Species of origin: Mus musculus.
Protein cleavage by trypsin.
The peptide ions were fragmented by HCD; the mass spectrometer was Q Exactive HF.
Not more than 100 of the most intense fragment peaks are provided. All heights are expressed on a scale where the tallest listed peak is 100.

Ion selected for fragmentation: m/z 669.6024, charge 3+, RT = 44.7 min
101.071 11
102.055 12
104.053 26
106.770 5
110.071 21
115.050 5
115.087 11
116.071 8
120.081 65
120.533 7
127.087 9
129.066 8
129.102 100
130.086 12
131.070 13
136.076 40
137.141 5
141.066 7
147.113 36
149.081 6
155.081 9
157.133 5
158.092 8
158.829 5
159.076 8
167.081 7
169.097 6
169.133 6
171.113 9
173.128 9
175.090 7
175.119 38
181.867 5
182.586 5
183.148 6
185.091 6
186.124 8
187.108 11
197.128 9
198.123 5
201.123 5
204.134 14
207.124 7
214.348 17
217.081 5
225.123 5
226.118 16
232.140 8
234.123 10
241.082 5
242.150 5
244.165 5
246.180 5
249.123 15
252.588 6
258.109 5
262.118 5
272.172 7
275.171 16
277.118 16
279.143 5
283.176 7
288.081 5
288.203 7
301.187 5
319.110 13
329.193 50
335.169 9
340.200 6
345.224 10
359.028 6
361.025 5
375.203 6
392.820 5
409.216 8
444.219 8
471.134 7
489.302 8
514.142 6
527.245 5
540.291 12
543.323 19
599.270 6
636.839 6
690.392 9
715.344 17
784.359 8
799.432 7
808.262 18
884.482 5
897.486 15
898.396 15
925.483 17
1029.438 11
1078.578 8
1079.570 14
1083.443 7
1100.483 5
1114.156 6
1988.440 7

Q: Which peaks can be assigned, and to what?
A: 175.119 = y1 | 272.172 = y2 | 329.193 = y3 | 444.219 = y4 | 335.169 = y6++ | 784.359 = y7 | 898.396 = y8 | 1029.438 = y9 | 1100.483 = y10 | 277.118 = b2 | 808.262 = b7 | 158.092 = y1-NH3 | 1083.443 = y10-NH3 | 249.123 = a2 | 288.081 = int. DDG | 101.071 = immonium Q | 102.055 = immonium E | 104.053 = immonium M | 120.081 = immonium F

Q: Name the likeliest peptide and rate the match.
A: FEEDDGDVAMNDPQDGPR, near certain, 99%

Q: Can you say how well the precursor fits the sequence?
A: m/z (calc) = 669.6059; error = -5.3 ppm.

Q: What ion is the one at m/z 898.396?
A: You are looking at y8 at m/z 898.396, which corresponds to the last 8 residues (NDPQDGPR), charge 1+.

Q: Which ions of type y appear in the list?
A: y1, y2, y3, y4, y6, y7, y8, y9 and y10.